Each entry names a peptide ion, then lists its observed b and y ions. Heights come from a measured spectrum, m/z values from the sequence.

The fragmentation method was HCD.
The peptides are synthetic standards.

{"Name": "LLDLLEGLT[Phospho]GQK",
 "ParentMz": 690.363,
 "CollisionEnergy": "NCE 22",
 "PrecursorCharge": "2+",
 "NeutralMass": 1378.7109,
 "m_z": [147.113, 227.175, 332.193, 342.202, 455.286, 513.207, 568.370, 683.312, 697.413, 812.355, 925.439, 1038.523, 1153.550],
 "height": [18, 80, 20, 71, 50, 18, 43, 93, 37, 85, 73, 22, 100],
 "assignment": ["y1", "b2", "y3", "b3", "b4", "y4", "b5", "y6", "b6", "y7", "y8", "y9", "y10"]}

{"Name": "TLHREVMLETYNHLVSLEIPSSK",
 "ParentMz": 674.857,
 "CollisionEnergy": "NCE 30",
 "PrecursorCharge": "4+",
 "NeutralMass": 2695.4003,
 "m_z": [147.113, 209.618, 215.139, 234.145, 319.174, 321.177, 352.198, 368.709, 418.230, 434.229, 490.771, 531.314, 542.268, 555.292, 579.963, 605.346, 605.816, 612.986, 660.356, 662.367, 687.348, 730.377, 736.410, 743.899, 744.369, 773.440, 782.411, 794.422, 812.899, 828.097, 858.944, 860.472, 867.451, 869.441, 915.486, 918.975, 959.541, 962.491, 980.535, 981.006, 1019.033, 1072.625, 1083.554, 1109.577, 1210.625, 1487.731],
 "height": [7, 2, 13, 11, 11, 6, 3, 39, 100, 29, 18, 18, 27, 18, 9, 5, 14, 2, 14, 2, 3, 6, 21, 5, 27, 8, 7, 14, 21, 35, 19, 39, 28, 12, 13, 6, 50, 5, 9, 5, 2, 11, 9, 4, 2, 5],
 "assignment": ["y1", "y4^2", "b2", "y2", "b5^2", "y3", "b3", "b6^2", "y4", "b7^2", "b8^2", "y5", "b13^3", "b9^2", "b14^3", "y11^2", "b10^2", "b15^3", "y6", "y12^2", "b11^2", "y19^3", "b6", "y13^2", "b12^2", "y7", "y20^3", "y14^2", "b13^2", "y21^3", "y15^2", "y8", "b7", "b14^2", "y16^2", "b15^2", "y9", "b16^2", "b8", "y17^2", "b17^2", "y10", "b18^2", "b9", "b10", "b12"]}

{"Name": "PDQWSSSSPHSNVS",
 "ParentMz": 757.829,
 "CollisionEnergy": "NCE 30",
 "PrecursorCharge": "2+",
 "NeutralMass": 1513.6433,
 "m_z": [205.118, 213.087, 341.146, 406.193, 527.225, 543.252, 555.236, 587.760, 598.752, 614.257, 640.305, 651.789, 655.773, 701.289, 705.308, 709.303, 727.337, 788.321, 814.369, 875.353, 901.401, 972.406, 988.433, 1109.465, 1174.512, 1196.497, 1302.571, 1417.598],
 "height": [3, 33, 100, 2, 22, 12, 9, 2, 8, 13, 43, 3, 34, 2, 24, 5, 13, 2, 12, 3, 22, 2, 49, 6, 27, 3, 4, 8],
 "assignment": ["y2", "b2", "b3", "y4", "b4", "y5", "b10^2", "y11^2", "b11^2", "b5", "y6", "y12^2", "b12^2", "b6", "b13^2", "y13^2", "y7", "b7", "y8", "b8", "y9", "b9", "y10", "b10", "y11", "b11", "y12", "y13"]}

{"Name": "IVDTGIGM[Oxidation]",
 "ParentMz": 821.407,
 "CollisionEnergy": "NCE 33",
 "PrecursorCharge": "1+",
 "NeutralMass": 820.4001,
 "m_z": [166.053, 213.160, 223.075, 328.187, 336.159, 393.180, 429.234, 486.256, 494.228, 599.340, 609.255, 656.361],
 "height": [24, 16, 100, 19, 22, 15, 6, 61, 13, 8, 5, 4],
 "assignment": ["y1", "b2", "y2", "b3", "y3", "y4", "b4", "b5", "y5", "b6", "y6", "b7"]}

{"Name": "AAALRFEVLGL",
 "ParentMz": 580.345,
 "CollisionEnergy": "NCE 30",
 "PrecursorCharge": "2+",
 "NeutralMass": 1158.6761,
 "m_z": [132.102, 143.081, 189.123, 214.119, 302.207, 380.211, 401.276, 429.745, 483.304, 630.372, 759.415, 833.488, 858.483, 946.572, 971.567, 1017.609, 1028.589, 1088.646],
 "height": [26, 10, 78, 6, 19, 8, 2, 8, 5, 2, 43, 5, 100, 4, 77, 11, 29, 1],
 "assignment": ["y1", "b2", "y2", "b3", "y3", "b7^2", "y4", "b8^2", "b5", "b6", "b7", "y7", "b8", "y8", "b9", "y9", "b10", "y10"]}

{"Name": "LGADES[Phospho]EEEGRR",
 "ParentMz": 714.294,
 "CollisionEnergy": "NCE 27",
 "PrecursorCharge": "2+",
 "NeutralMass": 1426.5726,
 "m_z": [171.113, 175.119, 242.150, 331.220, 357.177, 388.188, 388.242, 471.687, 486.219, 517.284, 536.209, 593.722, 629.241, 646.327, 653.218, 657.752, 775.369, 782.260, 911.303, 942.368, 1040.346, 1071.410, 1253.468],
 "height": [13, 59, 8, 5, 47, 15, 77, 23, 17, 56, 90, 44, 100, 51, 7, 79, 58, 8, 11, 60, 11, 21, 18],
 "assignment": ["b2", "y1", "b3", "y2", "b4", "y6^2", "y3", "y7^2", "b5", "y4", "y8^2", "y9^2", "y10^2", "y5", "b6", "y11^2", "y6", "b7", "b8", "y7", "b9", "y8", "b11"]}

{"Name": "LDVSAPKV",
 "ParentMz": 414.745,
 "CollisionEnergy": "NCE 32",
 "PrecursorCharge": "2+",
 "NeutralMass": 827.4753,
 "m_z": [118.086, 229.118, 246.181, 251.155, 300.689, 328.187, 343.234, 414.271, 415.219, 501.303, 600.372, 715.398],
 "height": [4, 40, 18, 5, 1, 2, 100, 19, 2, 35, 27, 31],
 "assignment": ["y1", "b2", "y2", "y5^2", "y6^2", "b3", "y3", "y4", "b4", "y5", "y6", "y7"]}

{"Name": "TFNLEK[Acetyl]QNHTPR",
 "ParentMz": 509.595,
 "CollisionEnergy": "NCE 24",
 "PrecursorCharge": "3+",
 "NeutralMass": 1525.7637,
 "m_z": [249.123, 272.172, 363.166, 373.219, 461.746, 476.250, 509.254, 510.278, 526.268, 582.810, 624.321, 639.831, 713.365, 752.380],
 "height": [11, 3, 3, 2, 5, 2, 17, 5, 13, 19, 1, 100, 8, 1],
 "assignment": ["b2", "y2", "b3", "y3", "y7^2", "b4", "b8^2", "y4", "y8^2", "y9^2", "y5", "y10^2", "y11^2", "y6"]}

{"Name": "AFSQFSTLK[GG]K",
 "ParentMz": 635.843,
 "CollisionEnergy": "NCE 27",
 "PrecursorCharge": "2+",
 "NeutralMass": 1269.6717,
 "m_z": [147.113, 219.113, 306.145, 389.251, 419.245, 434.203, 483.274, 502.335, 526.790, 581.272, 600.325, 603.382, 668.304, 690.414, 837.483, 882.436, 965.541, 1052.573, 1124.573],
 "height": [13, 41, 12, 20, 1, 9, 5, 12, 32, 10, 11, 22, 1, 77, 100, 2, 23, 80, 6],
 "assignment": ["y1", "b2", "b3", "y2", "y6^2", "b4", "y7^2", "y3", "y8^2", "b5", "y9^2", "y4", "b6", "y5", "y6", "b8", "y7", "y8", "b9"]}

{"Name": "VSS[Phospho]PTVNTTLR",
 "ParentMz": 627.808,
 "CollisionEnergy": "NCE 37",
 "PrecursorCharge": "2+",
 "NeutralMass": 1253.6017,
 "m_z": [175.119, 187.108, 288.203, 389.251, 451.259, 490.298, 604.341, 703.410, 804.457, 901.510],
 "height": [31, 7, 7, 11, 7, 20, 100, 61, 39, 51],
 "assignment": ["y1", "b2", "y2", "y3", "y8^2", "y4", "y5", "y6", "y7", "y8"]}

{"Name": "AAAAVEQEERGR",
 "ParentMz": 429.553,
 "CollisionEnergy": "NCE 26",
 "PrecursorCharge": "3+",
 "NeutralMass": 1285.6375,
 "m_z": [143.081, 214.119, 285.156, 387.696, 452.218, 501.752, 537.270, 572.789, 608.307],
 "height": [17, 6, 2, 3, 13, 31, 42, 100, 16],
 "assignment": ["b2", "b3", "b4", "y6^2", "y7^2", "y8^2", "y9^2", "y10^2", "y11^2"]}

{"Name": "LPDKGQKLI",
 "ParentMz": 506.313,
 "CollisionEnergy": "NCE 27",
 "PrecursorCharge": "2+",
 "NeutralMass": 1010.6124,
 "m_z": [132.102, 211.144, 245.186, 326.171, 373.281, 384.224, 401.245, 440.766, 449.771, 454.266, 558.361, 639.346, 686.456, 767.441, 801.483, 880.525, 898.536],
 "height": [6, 6, 16, 5, 3, 40, 5, 73, 100, 5, 8, 6, 6, 29, 13, 5, 22],
 "assignment": ["y1", "b2", "y2", "b3", "y3", "b7^2", "y7^2", "b8^2", "y8^2", "b4", "y5", "b6", "y6", "b7", "y7", "b8", "y8"]}

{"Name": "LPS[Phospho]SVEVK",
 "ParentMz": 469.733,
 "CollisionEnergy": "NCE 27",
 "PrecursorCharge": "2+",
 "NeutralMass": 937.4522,
 "m_z": [147.113, 211.144, 246.181, 375.224, 413.191, 561.324, 693.286, 728.323, 825.375],
 "height": [9, 6, 16, 2, 100, 3, 5, 4, 5],
 "assignment": ["y1", "b2", "y2", "y3", "y7^2", "y5", "b6", "y6", "y7"]}